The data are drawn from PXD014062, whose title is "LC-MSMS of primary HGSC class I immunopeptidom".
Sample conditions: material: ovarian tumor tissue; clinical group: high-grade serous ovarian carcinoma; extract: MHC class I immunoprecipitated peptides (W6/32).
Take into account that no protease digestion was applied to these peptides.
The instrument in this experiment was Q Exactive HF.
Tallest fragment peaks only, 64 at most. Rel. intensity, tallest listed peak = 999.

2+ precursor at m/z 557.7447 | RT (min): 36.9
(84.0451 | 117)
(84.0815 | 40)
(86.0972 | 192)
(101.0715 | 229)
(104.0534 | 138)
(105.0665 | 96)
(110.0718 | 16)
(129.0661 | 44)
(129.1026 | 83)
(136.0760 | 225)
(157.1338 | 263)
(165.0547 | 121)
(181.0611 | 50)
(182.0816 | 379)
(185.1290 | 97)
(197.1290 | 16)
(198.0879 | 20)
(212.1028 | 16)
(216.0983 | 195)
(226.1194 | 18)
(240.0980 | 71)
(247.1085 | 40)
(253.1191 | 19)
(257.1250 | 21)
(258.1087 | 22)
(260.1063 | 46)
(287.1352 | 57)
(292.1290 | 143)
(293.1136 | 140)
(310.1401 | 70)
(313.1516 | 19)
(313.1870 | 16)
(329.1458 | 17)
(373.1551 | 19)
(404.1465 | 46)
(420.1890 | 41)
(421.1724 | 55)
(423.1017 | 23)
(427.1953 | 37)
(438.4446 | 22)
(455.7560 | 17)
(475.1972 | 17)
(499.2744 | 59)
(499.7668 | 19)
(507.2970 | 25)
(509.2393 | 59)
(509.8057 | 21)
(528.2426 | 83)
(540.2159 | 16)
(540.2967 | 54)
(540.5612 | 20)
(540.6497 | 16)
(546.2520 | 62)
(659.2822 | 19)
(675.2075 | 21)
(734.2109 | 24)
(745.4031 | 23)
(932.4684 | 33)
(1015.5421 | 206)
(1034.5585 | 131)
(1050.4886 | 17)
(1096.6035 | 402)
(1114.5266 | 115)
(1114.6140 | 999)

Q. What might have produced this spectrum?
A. SQASATMQQY [confident, 99%]

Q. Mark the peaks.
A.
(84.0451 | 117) [imm. Q-NH3]
(84.0815 | 40) [?]
(86.0972 | 192) [?]
(101.0715 | 229) [imm. Q]
(104.0534 | 138) [imm. M]
(105.0665 | 96) [?]
(110.0718 | 16) [?]
(129.0661 | 44) [?]
(129.1026 | 83) [?]
(136.0760 | 225) [imm. Y]
(157.1338 | 263) [?]
(165.0547 | 121) [?]
(181.0611 | 50) [?]
(182.0816 | 379) [y1]
(185.1290 | 97) [?]
(197.1290 | 16) [?]
(198.0879 | 20) [b2-H2O]
(212.1028 | 16) [?]
(216.0983 | 195) [b2]
(226.1194 | 18) [?]
(240.0980 | 71) [?]
(247.1085 | 40) [?]
(253.1191 | 19) [?]
(257.1250 | 21) [?]
(258.1087 | 22) [?]
(260.1063 | 46) [?]
(287.1352 | 57) [b3]
(292.1290 | 143) [y2-H2O]
(293.1136 | 140) [y2-NH3]
(310.1401 | 70) [y2]
(313.1516 | 19) [?]
(313.1870 | 16) [?]
(329.1458 | 17) [?]
(373.1551 | 19) [?]
(404.1465 | 46) [?]
(420.1890 | 41) [y3-H2O]
(421.1724 | 55) [y3-NH3]
(423.1017 | 23) [?]
(427.1953 | 37) [b5-H2O]
(438.4446 | 22) [?]
(455.7560 | 17) [?]
(475.1972 | 17) [?]
(499.2744 | 59) [?]
(499.7668 | 19) [?]
(507.2970 | 25) [?]
(509.2393 | 59) [?]
(509.8057 | 21) [?]
(528.2426 | 83) [b6-H2O]
(540.2159 | 16) [?]
(540.2967 | 54) [?]
(540.5612 | 20) [?]
(540.6497 | 16) [?]
(546.2520 | 62) [b6]
(659.2822 | 19) [b7-H2O]
(675.2075 | 21) [?]
(734.2109 | 24) [?]
(745.4031 | 23) [?]
(932.4684 | 33) [?]
(1015.5421 | 206) [?]
(1034.5585 | 131) [?]
(1050.4886 | 17) [?]
(1096.6035 | 402) [?]
(1114.5266 | 115) [?]
(1114.6140 | 999) [?]

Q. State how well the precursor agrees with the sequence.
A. The error is -1.1 ppm relative to the theoretical m/z of 557.7453.

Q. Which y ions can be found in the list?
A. y1 and y2.

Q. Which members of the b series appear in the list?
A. b2, b3 and b6.

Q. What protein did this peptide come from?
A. Oxidation resistance protein 1 (OXR1, Q8N573), residues 573 to 582.